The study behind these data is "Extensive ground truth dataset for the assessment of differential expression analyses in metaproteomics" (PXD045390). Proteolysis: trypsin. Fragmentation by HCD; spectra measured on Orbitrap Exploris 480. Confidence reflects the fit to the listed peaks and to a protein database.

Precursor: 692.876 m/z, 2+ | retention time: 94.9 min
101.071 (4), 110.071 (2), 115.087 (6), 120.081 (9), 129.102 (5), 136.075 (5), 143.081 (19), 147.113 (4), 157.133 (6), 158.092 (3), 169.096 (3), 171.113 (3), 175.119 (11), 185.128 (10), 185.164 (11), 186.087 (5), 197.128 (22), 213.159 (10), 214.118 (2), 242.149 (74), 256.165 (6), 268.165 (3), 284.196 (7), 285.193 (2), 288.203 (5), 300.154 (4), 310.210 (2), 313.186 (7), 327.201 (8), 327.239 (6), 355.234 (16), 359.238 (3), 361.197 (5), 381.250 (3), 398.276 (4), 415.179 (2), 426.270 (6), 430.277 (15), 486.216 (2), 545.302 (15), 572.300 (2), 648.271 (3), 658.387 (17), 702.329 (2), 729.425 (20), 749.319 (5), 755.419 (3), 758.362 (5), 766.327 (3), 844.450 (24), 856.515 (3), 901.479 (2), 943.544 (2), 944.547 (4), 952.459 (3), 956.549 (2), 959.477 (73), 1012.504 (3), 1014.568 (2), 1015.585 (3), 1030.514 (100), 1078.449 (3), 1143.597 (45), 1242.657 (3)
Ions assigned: 115.087 is a2+, 143.081 is b2+, 157.133 is internal LA-CO, 158.092 is y1-NH3+, 171.113 is internal AV, 175.119 is y1+, 185.128 is internal LA, 185.164 is internal VL-CO, 213.159 is internal VL, 242.149 is b3+, 256.165 is internal AAI, 284.196 is internal AVL, 288.203 is y2+, 300.154 is internal LAD, 327.239 is a4+, 355.234 is b4+, 359.238 is y3+, 398.276 is a5+, 415.179 is internal LADD, 426.270 is b5+, 430.277 is y4+, 545.302 is y5+, 572.300 is y11++, 658.387 is y6+, 729.425 is y7+, 844.450 is y8+, 959.477 is y9+, 1012.504 is y10-H2O+, 1030.514 is y10+, 1143.597 is y11+, 1242.657 is y12+
Proposed peptide: AAVLADDALDAAIR
Certainty: 0.99
Modifications: none; Formula: C59H101N17O21; Theoretical neutral mass: 1383.7358 Da; Cleavages seen: 12 of 13; Observed mass: 1383.737 Da